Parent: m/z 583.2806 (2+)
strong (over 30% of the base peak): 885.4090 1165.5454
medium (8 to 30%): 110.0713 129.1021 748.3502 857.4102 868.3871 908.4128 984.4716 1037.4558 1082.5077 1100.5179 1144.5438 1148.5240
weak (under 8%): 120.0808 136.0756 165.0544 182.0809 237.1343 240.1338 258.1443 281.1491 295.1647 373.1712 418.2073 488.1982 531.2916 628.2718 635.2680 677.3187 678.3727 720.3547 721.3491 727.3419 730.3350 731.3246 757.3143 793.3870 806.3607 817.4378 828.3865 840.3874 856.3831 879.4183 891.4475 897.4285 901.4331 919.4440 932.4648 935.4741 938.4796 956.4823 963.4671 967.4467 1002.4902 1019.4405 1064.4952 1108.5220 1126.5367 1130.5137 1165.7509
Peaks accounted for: 182.0809 (y1 +Y); 281.1491 (y2 +V); 418.2073 (y3 +H); 531.2916 (y4 +L); 793.3870 (y6 +DF); 908.4128 (y7 +D); 1037.4558 (y8 +E); 258.1443 (b2 +KE); 373.1712 (b3 +D); 488.1982 (b4 +D); 635.2680 (b5 +F); 748.3502 (b6 +L); 885.4090 (b7 +H); 984.4716 (b8 +V); 1019.4405 (y8-H2O); 240.1338 (b2-H2O); 730.3350 (b6-H2O); 731.3246 (b6-NH3); 868.3871 (b7-NH3); 967.4467 (b8-NH3); 720.3547 (a6); 857.4102 (a7); 956.4823 (a8); 1165.5454 (precursor); 237.1343 (internal HV); 110.0713 (imm H); 120.0808 (imm F); 136.0756 (imm Y)
Proposed peptide: KEDDFLHVY
Assignment confidence: 99%
PTMs: none
Chemical formula: C54H76N12O17
Theoretical neutral mass: 1164.5451 Da
Precursor error: +1.3 ppm
Explained intensity: 70%
Bond coverage: 8 of 8
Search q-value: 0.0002

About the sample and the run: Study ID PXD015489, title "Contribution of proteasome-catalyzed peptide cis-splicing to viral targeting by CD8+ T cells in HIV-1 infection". This sample is of Homo sapiens origin. Sample details: strain: C8166; material: T cell line cells; treatment: uninfected; extract: HLA class I-bound peptides (W6/32 immunoprecipitation). Enzyme field: none; sample not digested. Recorded on Orbitrap Fusion Lumos.